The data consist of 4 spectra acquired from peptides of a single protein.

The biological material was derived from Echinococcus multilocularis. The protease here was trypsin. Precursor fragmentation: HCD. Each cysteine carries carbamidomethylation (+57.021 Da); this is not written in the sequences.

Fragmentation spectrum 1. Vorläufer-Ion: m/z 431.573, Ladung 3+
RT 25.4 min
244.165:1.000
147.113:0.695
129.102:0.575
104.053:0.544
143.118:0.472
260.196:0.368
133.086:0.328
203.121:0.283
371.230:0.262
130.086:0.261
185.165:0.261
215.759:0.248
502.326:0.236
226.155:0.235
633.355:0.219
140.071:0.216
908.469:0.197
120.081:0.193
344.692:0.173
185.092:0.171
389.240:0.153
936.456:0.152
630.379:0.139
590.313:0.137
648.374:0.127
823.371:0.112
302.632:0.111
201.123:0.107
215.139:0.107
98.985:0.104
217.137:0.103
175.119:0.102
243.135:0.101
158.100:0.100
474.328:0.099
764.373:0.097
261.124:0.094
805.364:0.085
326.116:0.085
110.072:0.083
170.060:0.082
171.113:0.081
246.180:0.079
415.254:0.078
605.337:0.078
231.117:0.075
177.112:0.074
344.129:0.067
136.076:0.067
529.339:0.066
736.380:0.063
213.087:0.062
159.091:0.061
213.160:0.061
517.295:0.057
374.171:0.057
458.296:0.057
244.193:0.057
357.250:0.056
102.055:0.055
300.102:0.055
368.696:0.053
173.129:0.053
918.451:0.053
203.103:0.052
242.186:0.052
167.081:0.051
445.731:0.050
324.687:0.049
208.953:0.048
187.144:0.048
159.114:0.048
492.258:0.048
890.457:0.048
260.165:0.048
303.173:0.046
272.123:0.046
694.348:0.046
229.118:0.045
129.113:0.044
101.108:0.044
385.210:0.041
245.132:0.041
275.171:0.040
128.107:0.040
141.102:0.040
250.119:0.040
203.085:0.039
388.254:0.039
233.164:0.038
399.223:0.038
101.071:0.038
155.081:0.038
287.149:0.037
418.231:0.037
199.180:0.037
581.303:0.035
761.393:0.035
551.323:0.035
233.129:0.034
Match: IFRESMATLPK
Assignment confidence: confident
Could also be: nothing close
Fragment ions: 147.11 -> y1 +K; 244.17 -> y2 +P; 357.25 -> y3 +L; 458.30 -> y4 +T; 529.34 -> y5 +A; 590.31 -> y10++; 764.37 -> b6; 936.46 -> b8 +AT; 129.10 -> y1-H2O; 130.09 -> y1-NH3; 226.16 -> y2-H2O; 581.30 -> y10-H2O++; 918.45 -> b8-H2O; 233.16 -> a2; 736.38 -> a6; 908.47 -> a8; 101.11 -> imm. K; 102.06 -> imm. E; 104.05 -> imm. M; 120.08 -> imm. F; 129.11 -> imm. R

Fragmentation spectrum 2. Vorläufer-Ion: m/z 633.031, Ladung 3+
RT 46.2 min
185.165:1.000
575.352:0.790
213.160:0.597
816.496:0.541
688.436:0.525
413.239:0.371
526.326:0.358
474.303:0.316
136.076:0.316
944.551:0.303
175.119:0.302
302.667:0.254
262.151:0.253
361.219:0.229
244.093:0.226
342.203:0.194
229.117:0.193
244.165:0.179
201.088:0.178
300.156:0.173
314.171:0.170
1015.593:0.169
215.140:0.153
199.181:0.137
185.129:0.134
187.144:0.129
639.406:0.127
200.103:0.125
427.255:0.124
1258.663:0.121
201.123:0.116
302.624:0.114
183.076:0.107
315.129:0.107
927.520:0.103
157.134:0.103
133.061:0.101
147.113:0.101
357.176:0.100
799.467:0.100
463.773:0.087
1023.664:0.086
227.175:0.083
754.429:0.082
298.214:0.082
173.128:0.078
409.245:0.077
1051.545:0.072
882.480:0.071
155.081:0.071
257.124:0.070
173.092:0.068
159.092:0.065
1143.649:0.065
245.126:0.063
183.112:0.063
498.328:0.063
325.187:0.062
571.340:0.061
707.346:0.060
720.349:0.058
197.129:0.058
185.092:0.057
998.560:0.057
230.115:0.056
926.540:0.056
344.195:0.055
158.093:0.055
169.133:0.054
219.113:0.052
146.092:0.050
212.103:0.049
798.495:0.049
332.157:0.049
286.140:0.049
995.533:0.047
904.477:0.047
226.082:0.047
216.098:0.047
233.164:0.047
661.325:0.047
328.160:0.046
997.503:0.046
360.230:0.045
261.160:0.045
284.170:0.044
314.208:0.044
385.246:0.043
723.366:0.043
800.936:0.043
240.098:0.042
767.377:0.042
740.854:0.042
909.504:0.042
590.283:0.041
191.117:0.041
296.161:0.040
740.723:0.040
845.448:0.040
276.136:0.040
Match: IVEALIDQAQQLTLVSR
Assignment confidence: confident
Could also be: nothing close
Fragment ions: 175.12 -> y1 +R; 262.15 -> y2 +S; 361.22 -> y3 +V; 474.30 -> y4 +L; 575.35 -> y5 +T; 688.44 -> y6 +L; 816.50 -> y7 +Q; 944.55 -> y8 +Q; 1015.59 -> y9 +A; 1143.65 -> y10 +Q; 1258.66 -> y11 +D; 213.16 -> b2 +IV; 342.20 -> b3 +E; 413.24 -> b4 +A; 526.33 -> b5 +L; 639.41 -> b6 +I; 754.43 -> b7 +D; 158.09 -> y1-NH3; 245.13 -> y2-NH3; 344.20 -> y3-NH3; 799.47 -> y7-NH3; 926.54 -> y8-H2O; 927.52 -> y8-NH3; 463.77 -> y8-H2O++; 998.56 -> y9-NH3; 185.17 -> a2; 314.21 -> a3; 385.25 -> a4; 498.33 -> a5; 157.13 -> int AL-CO; 173.09 -> int EA-CO; 183.08 -> int EA-H2O; 185.13 -> int AL; 187.14 -> int LT-CO; 197.13 -> int LT-H2O; 199.18 -> int LI-CO; 200.10 -> int QA; 201.09 -> int EA; 201.12 -> int VE-CO; 215.14 -> int LT; 216.10 -> int DQ-CO; 227.18 -> int LI; 229.12 -> int VE; 244.09 -> int DQ; 257.12 -> int QQ; 296.16 -> int EAL-H2O; 298.21 -> int ALI; 300.16 -> int VEA; 314.17 -> int EAL; 315.13 -> int DQA; 328.16 -> int QAQ; 357.18 -> int IDQ; 427.26 -> int EALI

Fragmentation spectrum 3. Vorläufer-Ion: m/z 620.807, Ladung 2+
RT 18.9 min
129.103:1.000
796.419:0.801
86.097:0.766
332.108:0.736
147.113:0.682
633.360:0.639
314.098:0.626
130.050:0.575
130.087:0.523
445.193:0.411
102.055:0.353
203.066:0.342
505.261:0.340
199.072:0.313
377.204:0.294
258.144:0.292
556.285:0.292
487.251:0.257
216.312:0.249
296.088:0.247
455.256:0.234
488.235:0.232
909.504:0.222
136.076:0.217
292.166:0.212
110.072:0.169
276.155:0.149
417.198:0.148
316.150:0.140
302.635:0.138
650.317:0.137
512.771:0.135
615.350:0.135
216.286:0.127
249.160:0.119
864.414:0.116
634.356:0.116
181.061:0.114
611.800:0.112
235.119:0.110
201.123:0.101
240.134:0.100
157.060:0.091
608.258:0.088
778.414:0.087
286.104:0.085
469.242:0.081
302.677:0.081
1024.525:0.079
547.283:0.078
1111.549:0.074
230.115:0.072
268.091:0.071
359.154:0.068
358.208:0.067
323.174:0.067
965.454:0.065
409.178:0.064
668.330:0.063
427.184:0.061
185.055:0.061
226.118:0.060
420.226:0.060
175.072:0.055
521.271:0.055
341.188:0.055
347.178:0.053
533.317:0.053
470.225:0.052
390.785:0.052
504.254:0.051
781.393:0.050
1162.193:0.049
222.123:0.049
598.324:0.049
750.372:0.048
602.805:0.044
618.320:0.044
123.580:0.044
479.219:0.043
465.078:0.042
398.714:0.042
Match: (+42.01)-SSDLYKQTEK
Assignment confidence: confident
Could also be: nothing close
Fragment ions: 147.11 -> y1 +K; 276.16 -> y2 +E; 377.20 -> y3 +T; 505.26 -> y4 +Q; 633.36 -> y5 +K; 796.42 -> y6 +Y; 398.71 -> y6++; 909.50 -> y7 +L; 455.26 -> y7++; 1024.53 -> y8 +D; 512.77 -> y8++; 1111.55 -> y9 +S; 556.29 -> y9++; 130.05 -> b1 +(+42.01)-S; 332.11 -> b3 +SD; 445.19 -> b4 +L; 608.26 -> b5 +Y; 864.41 -> b7 +KQ; 965.45 -> b8 +T; 129.10 -> y1-H2O; 130.09 -> y1-NH3; 258.14 -> y2-H2O; 487.25 -> y4-H2O; 488.24 -> y4-NH3; 615.35 -> y5-H2O; 778.41 -> y6-H2O; 504.25 -> y8-NH3++; 547.28 -> y9-H2O++; 199.07 -> b2-H2O; 314.10 -> b3-H2O; 427.18 -> b4-H2O; 102.06 -> a1; 417.20 -> a4; 611.80 -> parent-H2O++; 175.07 -> int SD-CO; 185.06 -> int SD-H2O; 203.07 -> int SD; 230.12 -> int QT; 292.17 -> int YK; 316.15 -> int SDL; 358.21 -> int KQT; 359.15 -> int QTE; 420.23 -> int YKQ; 521.27 -> int YKQT; 86.10 -> imm. L/I; 136.08 -> imm. Y

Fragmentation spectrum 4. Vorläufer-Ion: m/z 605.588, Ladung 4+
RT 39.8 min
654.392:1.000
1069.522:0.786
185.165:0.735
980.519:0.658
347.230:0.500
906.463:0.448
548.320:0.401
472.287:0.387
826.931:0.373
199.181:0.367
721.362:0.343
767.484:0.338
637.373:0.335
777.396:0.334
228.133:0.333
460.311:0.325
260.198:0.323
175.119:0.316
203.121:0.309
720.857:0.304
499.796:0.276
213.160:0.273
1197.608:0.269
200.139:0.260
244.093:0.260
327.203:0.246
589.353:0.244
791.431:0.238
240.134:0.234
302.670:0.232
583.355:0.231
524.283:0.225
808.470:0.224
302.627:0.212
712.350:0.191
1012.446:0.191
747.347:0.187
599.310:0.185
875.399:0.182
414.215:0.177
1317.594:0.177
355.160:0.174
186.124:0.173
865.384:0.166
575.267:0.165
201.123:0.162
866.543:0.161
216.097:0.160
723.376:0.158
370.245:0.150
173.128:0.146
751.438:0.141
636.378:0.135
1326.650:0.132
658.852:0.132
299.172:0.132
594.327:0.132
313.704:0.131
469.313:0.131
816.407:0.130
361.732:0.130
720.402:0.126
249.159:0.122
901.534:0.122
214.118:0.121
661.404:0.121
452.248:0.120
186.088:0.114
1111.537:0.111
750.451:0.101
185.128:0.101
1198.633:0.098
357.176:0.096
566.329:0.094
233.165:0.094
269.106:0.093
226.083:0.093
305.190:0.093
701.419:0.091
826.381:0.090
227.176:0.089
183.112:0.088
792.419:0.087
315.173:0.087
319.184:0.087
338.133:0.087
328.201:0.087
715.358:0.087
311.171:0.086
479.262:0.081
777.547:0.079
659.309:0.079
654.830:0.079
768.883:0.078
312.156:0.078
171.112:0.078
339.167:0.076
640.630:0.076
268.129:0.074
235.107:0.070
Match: GKGLLNAIVINEKYDAMEISLK
Assignment confidence: confident
Could also be: nothing close
Fragment ions: 260.20 -> y2 +LK; 347.23 -> y3 +S; 460.31 -> y4 +I; 589.35 -> y5 +E; 720.40 -> y6 +M; 791.43 -> y7 +A; 906.46 -> y8 +D; 1069.52 -> y9 +Y; 1197.61 -> y10 +K; 599.31 -> y10++; 1326.65 -> y11 +E; 720.86 -> y12++ +N; 777.40 -> y13++ +I; 826.93 -> y14++ +V; 186.12 -> b2 +GK; 469.31 -> b5 +GLL; 583.36 -> b6 +N; 654.39 -> b7 +A; 767.48 -> b8 +I; 866.54 -> b9 +V; 980.52 -> b18++; 654.83 -> y11-H2O++; 712.35 -> y12-NH3++; 768.88 -> y13-NH3++; 566.33 -> b6-NH3; 636.38 -> b7-H2O; 637.37 -> b7-NH3; 319.18 -> b7-NH3++; 750.45 -> b8-NH3; 171.11 -> int GL; 173.13 -> int IS-CO; 183.11 -> int IS-H2O; 185.13 -> int AI; 185.17 -> int IV-CO; 186.09 -> int NA; 199.18 -> int LL-CO; 200.14 -> int LN-CO; 201.12 -> int IS; 213.16 -> int IV; 216.10 -> int NE-CO; 226.08 -> int NE-H2O; 227.18 -> int LL; 228.13 -> int LN; 244.09 -> int NE; 299.17 -> int LNA; 327.20 -> int VIN; 339.17 -> int INE-H2O; 357.18 -> int INE; 721.36 -> y12++ isotope

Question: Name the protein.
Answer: Ornithine aminotransferase (EmuJ_001032200, U6I0U1).

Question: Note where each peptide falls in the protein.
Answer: SSDLYKQTEK (2-11), IVEALIDQAQQLTLVSR (69-85), IFRESMATLPK (327-337), GKGLLNAIVINEKYDAMEISLK (345-366).

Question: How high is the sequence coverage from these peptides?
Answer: The coverage comes to 60 of 412 residues, or 15%.